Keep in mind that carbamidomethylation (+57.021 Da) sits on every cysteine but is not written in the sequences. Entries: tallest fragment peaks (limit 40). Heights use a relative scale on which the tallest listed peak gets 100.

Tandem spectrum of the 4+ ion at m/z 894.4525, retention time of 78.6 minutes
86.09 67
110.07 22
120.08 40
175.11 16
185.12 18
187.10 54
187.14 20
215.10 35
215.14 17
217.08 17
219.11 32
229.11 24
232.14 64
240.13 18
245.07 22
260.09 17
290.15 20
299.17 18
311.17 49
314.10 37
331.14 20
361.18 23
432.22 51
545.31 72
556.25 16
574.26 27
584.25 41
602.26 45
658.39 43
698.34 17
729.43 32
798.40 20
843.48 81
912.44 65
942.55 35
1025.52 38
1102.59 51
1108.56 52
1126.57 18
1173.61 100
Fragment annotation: 175.11 (y1), 232.14 (y2), 361.18 (y3), 432.22 (y4), 545.31 (y5), 658.39 (y6), 729.43 (y7), 843.48 (y8), 942.55 (y9), 1102.59 (y10), 1173.61 (y11), 215.10 (b2), 602.26 (b5), 798.40 (b7), 912.44 (b8), 1025.52 (b9), 1126.57 (b10), 1108.56 (b21++), 584.25 (b5-H2O), 187.10 (a2), 574.26 (a5), 260.09 (DSG internal), 299.17 (NAI internal), 311.17 (PVN internal)
Possible peptides:
1. DVYSHPVNITLDSGAFAAIDESVACVNAILAEGR: confident, 99%
Elemental formula: C155H244N42O53S
Calculated mass: 3573.7410 Da
Error: +11.2 ppm
Matched intensity: 72%
Bond coverage: 18 of 33
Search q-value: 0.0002
Precursor neutral mass: 3573.781 Da

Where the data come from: Proteins were cut into peptides with trypsin.